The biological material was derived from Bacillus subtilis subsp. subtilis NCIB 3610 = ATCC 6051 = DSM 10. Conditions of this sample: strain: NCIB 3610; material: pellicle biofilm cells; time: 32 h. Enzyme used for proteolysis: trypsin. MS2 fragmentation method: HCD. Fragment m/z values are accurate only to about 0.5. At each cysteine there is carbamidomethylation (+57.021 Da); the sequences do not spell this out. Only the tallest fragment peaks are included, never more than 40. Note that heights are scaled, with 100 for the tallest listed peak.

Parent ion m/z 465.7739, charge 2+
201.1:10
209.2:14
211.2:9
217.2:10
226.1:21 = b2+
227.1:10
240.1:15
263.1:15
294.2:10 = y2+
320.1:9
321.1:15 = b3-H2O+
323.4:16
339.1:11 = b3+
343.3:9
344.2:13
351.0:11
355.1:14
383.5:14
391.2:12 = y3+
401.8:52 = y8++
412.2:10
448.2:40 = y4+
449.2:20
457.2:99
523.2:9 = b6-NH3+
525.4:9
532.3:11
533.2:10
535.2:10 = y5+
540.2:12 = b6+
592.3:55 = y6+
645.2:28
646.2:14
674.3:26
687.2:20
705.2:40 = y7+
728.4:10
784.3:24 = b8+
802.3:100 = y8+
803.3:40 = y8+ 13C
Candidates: {"KPIGSGPFK": "99%"}
PTMs: none; Chemical formula: C44H71N11O11; Precursor mass error: -0.2 ppm; From protein: Oligopeptide-binding protein AppA (appA, P42061); Location: 204-212; Species: Bacillus subtilis; Precursor neutral mass: 929.533 Da